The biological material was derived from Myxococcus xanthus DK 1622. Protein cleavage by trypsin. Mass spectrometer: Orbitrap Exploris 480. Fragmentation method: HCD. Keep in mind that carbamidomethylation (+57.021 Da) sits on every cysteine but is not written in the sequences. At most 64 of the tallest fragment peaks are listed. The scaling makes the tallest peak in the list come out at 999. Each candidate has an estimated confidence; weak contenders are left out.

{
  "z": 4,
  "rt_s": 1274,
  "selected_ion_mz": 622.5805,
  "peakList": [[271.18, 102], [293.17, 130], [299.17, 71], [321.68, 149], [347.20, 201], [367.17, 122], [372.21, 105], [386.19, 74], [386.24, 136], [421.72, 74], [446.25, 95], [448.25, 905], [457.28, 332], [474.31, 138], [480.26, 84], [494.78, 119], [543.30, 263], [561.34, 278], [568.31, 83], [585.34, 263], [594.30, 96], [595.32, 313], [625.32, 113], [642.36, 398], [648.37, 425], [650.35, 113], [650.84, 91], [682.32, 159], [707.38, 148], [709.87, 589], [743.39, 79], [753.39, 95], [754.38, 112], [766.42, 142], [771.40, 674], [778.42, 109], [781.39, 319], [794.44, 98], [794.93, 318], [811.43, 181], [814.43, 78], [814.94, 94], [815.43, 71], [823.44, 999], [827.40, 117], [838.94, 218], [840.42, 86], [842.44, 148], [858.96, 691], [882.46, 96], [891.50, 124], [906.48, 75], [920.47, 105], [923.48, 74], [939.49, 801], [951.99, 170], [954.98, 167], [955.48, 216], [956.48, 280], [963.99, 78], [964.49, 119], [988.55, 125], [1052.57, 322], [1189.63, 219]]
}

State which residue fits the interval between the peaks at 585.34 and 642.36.
The separation is 57.02, consistent with glycine (G) at residue mass 57.02.

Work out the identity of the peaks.
347.20 y3, 448.25 y4, 561.34 y5, 648.37 y6, 811.43 y7, 882.46 y8, 939.49 y9, 1052.57 y10, 1189.63 y11, 595.32 y11 2+, 709.87 y13 2+, 766.42 y14 2+, 794.93 y15 2+, 823.44 y16 2+, 858.96 y17 2+, 923.48 y18 2+, 951.99 y19 2+, 386.24 b4, 457.28 b5, 585.34 b6, 293.17 b6 2+, 642.36 b7, 321.68 b7 2+, 771.40 b8, 842.44 b9, 421.72 b9 2+, 956.48 b11, 838.94 b18 2+, 920.47 b19 2+, 963.99 b20 2+, 650.84 y12-NH3 2+, 814.43 y16-H2O 2+, 568.31 b6-NH3, 753.39 b8-H2O, 754.38 b8-NH3, 954.98 b20-H2O 2+, 955.48 b20-NH3 2+, 299.17 internal-VAQ, 367.17 internal-TQH, 480.26 internal-ITQH, 814.94 y16-H2O 2+ M+1, 964.49 b20 2+ M+1

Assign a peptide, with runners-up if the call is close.
KASVAQGEAGGITQHIGAYSITTAR
Match confidence: confident, 99%
Other contenders: n/a
Likely also present: HASLTGDVPPPPAAPPDVK [z=3] - 682.32 b7, 781.39 b8, 794.44 y8, 891.50 y9, 988.55 y10